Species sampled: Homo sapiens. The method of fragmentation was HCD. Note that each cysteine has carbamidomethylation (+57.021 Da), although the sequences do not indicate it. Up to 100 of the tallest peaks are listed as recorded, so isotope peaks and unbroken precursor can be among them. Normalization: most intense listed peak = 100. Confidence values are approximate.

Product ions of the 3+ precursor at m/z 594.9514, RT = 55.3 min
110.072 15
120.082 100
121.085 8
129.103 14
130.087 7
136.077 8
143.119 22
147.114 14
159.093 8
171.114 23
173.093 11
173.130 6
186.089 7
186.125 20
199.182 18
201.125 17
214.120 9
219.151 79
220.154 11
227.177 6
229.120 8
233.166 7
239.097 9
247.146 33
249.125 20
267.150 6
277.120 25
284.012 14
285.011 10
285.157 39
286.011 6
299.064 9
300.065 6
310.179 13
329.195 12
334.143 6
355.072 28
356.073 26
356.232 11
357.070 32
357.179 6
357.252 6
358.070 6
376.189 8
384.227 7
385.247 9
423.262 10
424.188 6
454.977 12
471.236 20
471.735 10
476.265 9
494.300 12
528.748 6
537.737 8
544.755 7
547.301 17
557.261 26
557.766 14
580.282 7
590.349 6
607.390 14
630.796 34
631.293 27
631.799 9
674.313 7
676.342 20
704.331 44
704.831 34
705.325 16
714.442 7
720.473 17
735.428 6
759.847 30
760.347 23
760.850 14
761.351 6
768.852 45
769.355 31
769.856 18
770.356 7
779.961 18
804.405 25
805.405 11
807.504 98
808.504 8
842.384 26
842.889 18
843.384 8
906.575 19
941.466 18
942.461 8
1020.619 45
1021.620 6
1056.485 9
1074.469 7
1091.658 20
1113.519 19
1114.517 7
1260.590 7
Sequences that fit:
1) VFEFFGDHQEAFRPG 0.99
Chemical formula: C84H111N21O23; Explained intensity: 52%; Bonds covered: 12 of 14; Protein match: Natural cytotoxicity triggering receptor 3 ligand 1 (NCR3LG1, Q68D85); Protein's organism: Homo sapiens; Neutral mass: 1781.832 Da; Residues whose order the peaks leave open: V1-F2, P14-G15
Matched peaks: 110.072 -> immonium H, 120.082 -> immonium F, 121.085 -> immonium F isotope, 173.093 -> y2+, 219.151 -> a2+, 220.154 -> a2+ isotope, 247.146 -> b2+, 249.125 -> internal-FE-CO, 277.120 -> internal-FE, 329.195 -> y3+, 376.189 -> b3+, 424.188 -> internal-FEF, 471.236 -> y8++, 471.735 -> y8++ isotope, 476.265 -> y4+, 528.748 -> y9++, 547.301 -> y5+, 557.261 -> y10++, 557.766 -> y10++ isotope, 630.796 -> y11++, 631.293 -> y11++ isotope, 631.799 -> y11++ 2nd isotope, 676.342 -> y6+, 704.331 -> y12++, 704.831 -> y12++ isotope, 759.847 -> y13-H2O++, 760.347 -> y13-H2O++ isotope, 760.850 -> y13-H2O++ 2nd isotope, 761.351 -> y13-H2O++ 3rd isotope, 768.852 -> y13++, 769.355 -> y13++ isotope, 769.856 -> y13++ 2nd isotope, 770.356 -> y13++ 3rd isotope, 804.405 -> y7+, 805.405 -> y7+ isotope, 842.384 -> b7+, 843.384 -> b7+ isotope, 941.466 -> y8+, 1056.485 -> y9+, 1113.519 -> y10+, 1114.517 -> y10+ isotope, 1260.590 -> y11+